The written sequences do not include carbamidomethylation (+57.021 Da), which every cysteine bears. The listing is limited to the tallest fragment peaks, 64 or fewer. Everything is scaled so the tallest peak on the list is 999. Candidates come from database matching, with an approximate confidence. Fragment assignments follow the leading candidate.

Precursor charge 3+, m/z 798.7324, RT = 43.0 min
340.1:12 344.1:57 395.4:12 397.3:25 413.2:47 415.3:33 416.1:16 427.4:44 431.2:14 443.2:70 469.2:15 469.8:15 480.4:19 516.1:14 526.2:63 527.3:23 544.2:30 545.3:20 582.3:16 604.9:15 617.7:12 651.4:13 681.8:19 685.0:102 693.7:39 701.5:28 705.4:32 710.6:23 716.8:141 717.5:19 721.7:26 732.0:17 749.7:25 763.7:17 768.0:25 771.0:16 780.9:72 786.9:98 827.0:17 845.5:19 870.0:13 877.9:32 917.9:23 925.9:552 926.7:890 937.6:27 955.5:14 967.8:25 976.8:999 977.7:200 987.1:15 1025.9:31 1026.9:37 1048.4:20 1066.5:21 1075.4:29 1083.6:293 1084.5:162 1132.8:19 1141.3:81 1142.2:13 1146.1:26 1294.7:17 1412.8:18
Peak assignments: 705.4 [y(5)]; 925.9 [y(15)++]; 976.8 [y(16)++]; 1025.9 [y(17)++]; 1141.3 [y(19)++]; 344.1 [b(3)]; 443.2 [b(4)]; 544.2 [b(5)]; 716.8 [y(18)-H2O+++]; 526.2 [b(5)-H2O]; 937.6 [b(9)-H2O]; 768.0 [b(14)-H2O++]; 415.3 [a(4)]; 527.3 [b(5)-H2O iso1]
Possible peptides:
  IDDVTPTNVQEVLQHYFYGR 99%
PTMs: none; Elemental formula: C108H160N28O34; Precursor error: +4.3 ppm; Share of listed intensity explained: 44%; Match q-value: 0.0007; Source protein: Mitochondrial processing peptidase, beta subunit, putative (Tb05.28F8.230, Q57W51); Protein positions: 442-461; Observed mass: 2393.175 Da; Stretches of unproven order: P6-H15, Y16-R20

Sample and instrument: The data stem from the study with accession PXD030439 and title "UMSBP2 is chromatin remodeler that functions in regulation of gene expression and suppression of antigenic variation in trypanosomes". The sample was taken from Trypanosoma brucei. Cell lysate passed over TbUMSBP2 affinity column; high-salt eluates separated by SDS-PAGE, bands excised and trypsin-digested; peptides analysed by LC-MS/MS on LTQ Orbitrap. Conditions of this sample: material: cell lysate; treatment: affinity pull-down with TbUMSBP2 bait; extract: high-salt eluate, SDS-PAGE gel band, tryptic digest. Protease used: trypsin. Instrument: LTQ Orbitrap (fragmentation by CID). Fragment masses are of low resolution, good to about 0.5 m/z.